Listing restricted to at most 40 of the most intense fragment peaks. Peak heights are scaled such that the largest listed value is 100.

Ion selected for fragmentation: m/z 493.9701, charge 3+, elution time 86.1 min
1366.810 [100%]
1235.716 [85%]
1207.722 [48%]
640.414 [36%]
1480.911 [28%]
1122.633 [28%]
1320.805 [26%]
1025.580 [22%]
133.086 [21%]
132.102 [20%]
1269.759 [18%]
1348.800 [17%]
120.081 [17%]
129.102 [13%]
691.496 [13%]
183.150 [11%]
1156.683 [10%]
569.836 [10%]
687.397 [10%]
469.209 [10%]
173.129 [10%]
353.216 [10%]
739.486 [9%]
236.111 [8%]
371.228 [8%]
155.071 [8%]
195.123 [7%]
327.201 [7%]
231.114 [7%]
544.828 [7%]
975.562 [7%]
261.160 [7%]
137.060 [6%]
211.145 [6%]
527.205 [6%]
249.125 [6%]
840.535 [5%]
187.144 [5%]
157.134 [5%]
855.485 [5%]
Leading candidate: LPLKEEHKIFLL
Match probability: 0.80
Also possible: KKTGVVFGASLFLL 0.15
More than one peptide fits the precursor and some of the fragments.
Precursor neutral mass: 1478.888 Da
Marked peaks (top candidate): 120.081 is Imm-F, 132.102 is y1, 183.150 is a2, 211.145 is b2, 261.160 is internal IF, 353.216 is internal LKE-H2O, 371.228 is internal LKE, 544.828 is b9++, 569.836 is y9-H2O++, 975.562 is b8, 1156.683 is y9, 1207.722 is a10, 1235.716 is b10, 1269.759 is y10, 1320.805 is a11, 1348.800 is b11, 1366.810 is y11

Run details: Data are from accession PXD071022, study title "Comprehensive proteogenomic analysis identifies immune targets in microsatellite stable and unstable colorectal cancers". In terms of species, the sample is from Homo sapiens. The sample: material: primary tumor tissue (rectum); clinical group: rectum adenocarcinoma; extract: HLA class I peptides (W6/32 immunoprecipitation). These are peptides measured without any protease digest. For these measurements the instrument was Orbitrap Ascend.